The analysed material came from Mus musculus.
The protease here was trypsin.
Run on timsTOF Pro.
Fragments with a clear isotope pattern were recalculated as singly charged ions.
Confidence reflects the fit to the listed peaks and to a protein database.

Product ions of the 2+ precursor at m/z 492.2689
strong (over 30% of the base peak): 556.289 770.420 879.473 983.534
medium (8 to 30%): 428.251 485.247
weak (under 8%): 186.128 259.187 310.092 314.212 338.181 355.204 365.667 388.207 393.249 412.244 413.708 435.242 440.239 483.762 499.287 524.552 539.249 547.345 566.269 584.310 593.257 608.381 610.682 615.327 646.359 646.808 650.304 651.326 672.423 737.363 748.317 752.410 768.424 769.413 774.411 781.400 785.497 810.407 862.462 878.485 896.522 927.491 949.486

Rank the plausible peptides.
NVK[+86.0368]AFYR [probable]

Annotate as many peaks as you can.
338.181 y2
485.247 y3
556.289 y4
770.420 y5
435.242 y6^2
428.251 b3
499.287 b4
646.359 b5
483.762 precursor-NH3^2
983.534 precursor